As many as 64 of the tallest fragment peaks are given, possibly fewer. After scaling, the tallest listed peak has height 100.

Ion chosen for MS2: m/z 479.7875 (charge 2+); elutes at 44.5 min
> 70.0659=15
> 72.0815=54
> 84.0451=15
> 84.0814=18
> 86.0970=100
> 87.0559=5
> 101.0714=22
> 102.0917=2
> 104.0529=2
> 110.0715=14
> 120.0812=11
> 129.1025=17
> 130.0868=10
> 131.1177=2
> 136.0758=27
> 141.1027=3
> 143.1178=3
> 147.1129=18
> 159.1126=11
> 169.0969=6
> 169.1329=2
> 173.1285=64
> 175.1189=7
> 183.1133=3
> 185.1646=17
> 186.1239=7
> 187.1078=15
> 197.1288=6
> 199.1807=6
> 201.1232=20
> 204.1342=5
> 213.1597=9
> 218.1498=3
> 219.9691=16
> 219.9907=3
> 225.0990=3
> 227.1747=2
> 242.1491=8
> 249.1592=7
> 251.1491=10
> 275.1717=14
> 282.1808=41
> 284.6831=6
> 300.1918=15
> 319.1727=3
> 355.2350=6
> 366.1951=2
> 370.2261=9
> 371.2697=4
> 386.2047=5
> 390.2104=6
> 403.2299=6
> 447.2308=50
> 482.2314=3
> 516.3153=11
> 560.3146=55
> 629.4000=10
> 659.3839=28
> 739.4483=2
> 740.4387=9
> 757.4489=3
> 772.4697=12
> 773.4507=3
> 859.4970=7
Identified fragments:
175.1189: y1
319.1727: y3
390.2104: y4
447.2308: y5
560.3146: y6
659.3839: y7
772.4697: y8
859.4970: y9
187.1078: b2
300.1918: b3
169.0969: b2-H2O
282.1808: b3-H2O
159.1126: a2
173.1285: int. SL-CO
183.1133: int. SL-H2O
185.1646: int. LV-CO
201.1232: int. SL
213.1597: int. LV
242.1491: int. LGA
72.0815: imm(V)
86.0970: imm(L/I)
Sequence: VSLVLGAGSR [almost certain, 99%]
Modifications: none | Formula: C41H75N13O13 | Theoretical neutral mass: 957.5607 Da | Intensity explained: 60% | Bonds covered: 8 of 9 | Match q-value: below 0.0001 | Taxon: Drosophila melanogaster | Observed mass: 957.560 Da

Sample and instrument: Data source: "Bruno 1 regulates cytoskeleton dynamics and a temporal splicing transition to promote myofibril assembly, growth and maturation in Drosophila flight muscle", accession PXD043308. Origin (species): Drosophila melanogaster. The study examines how the CELF family RNA-binding protein Bruno 1 (Bru1) controls myofibril assembly, growth and maturation and a developmental splicing transition in Drosophila indirect flight muscle. Whole-proteome label-free mass spectrometry compared control (w1118) and bru1 mutant (bru1M2) flight muscle at 72 h after puparium formation and in 1-day adults, with 4 biological replicates per genotype, alongside mRNA-Seq. Recorded for this sample: material: flight muscle. Peptides were produced with trypsin as the protease. MS2 spectra: HCD, acquired on Q Exactive HF.